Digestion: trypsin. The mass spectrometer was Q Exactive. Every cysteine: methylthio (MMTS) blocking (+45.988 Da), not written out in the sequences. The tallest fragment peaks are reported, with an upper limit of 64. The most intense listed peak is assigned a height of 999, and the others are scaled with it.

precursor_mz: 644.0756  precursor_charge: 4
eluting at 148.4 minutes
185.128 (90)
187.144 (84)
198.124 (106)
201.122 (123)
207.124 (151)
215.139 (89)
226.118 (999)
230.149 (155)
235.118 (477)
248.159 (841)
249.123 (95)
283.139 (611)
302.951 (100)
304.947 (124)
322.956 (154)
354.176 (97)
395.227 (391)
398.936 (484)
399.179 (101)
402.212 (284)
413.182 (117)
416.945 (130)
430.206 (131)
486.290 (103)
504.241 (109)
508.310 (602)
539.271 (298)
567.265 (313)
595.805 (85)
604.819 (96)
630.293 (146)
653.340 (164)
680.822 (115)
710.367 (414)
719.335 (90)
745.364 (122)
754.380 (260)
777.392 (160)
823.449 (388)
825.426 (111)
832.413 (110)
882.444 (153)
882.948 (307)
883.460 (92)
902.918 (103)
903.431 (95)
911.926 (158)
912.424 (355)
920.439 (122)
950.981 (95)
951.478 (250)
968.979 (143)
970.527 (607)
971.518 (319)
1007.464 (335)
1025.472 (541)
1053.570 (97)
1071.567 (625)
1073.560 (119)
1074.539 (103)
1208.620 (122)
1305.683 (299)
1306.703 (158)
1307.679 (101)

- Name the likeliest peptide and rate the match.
  GSVPANFHGNSLSPHTFISDLFTK
Estimated confidence: secure, 99%

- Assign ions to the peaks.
  201.122 int(SL), 207.124 int(PH-CO), 226.118 b3-H2O, 230.149 y2-H2O, 235.118 int(PH), 248.159 y2, 249.123 int(TF), 283.139 int(PAN), 395.227 y3, 430.206 int(PANF), 508.310 y4, 567.265 int(PANFH), 595.805 y10-H2O²⁺, 604.819 y10²⁺, 653.340 y11²⁺, 710.367 y6, 777.392 y21³⁺, 823.449 y7, 882.444 y16²⁺, 882.948 y16²⁺+i, 950.981 y17²⁺, 970.527 y8, 1053.570 y9-H2O, 1071.567 y9, 1208.620 y10, 1305.683 y11

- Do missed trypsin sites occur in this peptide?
  There are none.